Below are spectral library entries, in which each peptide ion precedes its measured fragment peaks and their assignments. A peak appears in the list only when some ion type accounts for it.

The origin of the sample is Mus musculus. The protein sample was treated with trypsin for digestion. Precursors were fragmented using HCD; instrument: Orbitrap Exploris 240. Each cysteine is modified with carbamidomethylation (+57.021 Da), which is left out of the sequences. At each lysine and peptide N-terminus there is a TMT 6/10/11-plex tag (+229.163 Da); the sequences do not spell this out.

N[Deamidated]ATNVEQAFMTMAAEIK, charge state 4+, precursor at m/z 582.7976
120.0789 21 imm(F)
143.0794 9 internal AA
172.1050 7 internal QA-CO
173.0892 7 internal AT
200.1001 7 internal QA
201.0836 10 internal AE
230.1661 19 cleaved tag
233.0918 9 internal MT
258.1038 9 internal EQ
345.1916 15 b1
376.2694 73 y1
380.1574 6 internal FMT
416.2264 11 b2
489.3524 58 y2
517.2736 12 b3
600.3815 7 y3-H2O
603.3189 6 a4
618.3932 23 y3
631.3141 100 b4
689.4283 28 y4
702.3875 9 a5
730.3805 51 b5
760.4626 14 y5
859.4200 35 b6
1058.5155 13 b8
Chance of being right: 0.99